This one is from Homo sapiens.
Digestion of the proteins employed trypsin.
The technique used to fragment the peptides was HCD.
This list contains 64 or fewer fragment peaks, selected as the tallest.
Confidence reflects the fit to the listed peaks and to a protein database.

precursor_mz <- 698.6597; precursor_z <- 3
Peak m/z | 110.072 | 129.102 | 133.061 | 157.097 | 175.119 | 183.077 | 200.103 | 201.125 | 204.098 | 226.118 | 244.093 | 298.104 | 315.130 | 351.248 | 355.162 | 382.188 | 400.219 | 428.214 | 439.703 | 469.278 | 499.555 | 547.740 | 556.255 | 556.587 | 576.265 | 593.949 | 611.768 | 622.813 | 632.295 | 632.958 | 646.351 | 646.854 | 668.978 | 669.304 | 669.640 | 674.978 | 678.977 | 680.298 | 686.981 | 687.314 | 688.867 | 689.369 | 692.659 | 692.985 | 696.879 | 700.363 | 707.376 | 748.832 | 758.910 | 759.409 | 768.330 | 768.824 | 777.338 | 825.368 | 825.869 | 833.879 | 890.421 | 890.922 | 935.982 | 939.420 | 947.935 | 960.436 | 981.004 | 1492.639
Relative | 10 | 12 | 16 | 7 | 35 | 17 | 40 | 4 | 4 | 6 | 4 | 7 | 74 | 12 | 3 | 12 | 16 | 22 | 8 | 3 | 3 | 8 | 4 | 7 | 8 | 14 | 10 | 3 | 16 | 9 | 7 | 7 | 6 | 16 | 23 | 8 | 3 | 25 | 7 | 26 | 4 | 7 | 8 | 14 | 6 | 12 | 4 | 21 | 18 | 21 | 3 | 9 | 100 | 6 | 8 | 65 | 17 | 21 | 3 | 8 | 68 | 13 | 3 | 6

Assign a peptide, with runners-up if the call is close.
AQDIIGHHQSEDRETSDR
Reliability: confident, 99%
Other possibilities: none

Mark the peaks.
110.072 immonium H
175.119 y1
183.077 b2-NH3
200.103 b2
244.093 int(QD)
298.104 b3-NH3
315.130 b3
382.188 y6++
400.219 a4
428.214 b4
439.703 y7++
547.740 y9++
593.949 y15+++
611.768 y10++
632.295 y16+++
674.978 y17+++
680.298 y11++
692.659 parent-H2O+++
692.985 parent-NH3+++
748.832 y12++
768.330 y13-H2O++
768.824 y13-NH3++
777.338 y13++
825.368 y14-NH3++
825.869 y14-NH3++ 13C
833.879 y14++
890.421 y15++
890.922 y15++ 13C
939.420 y16-NH3++
947.935 y16++
960.436 b17++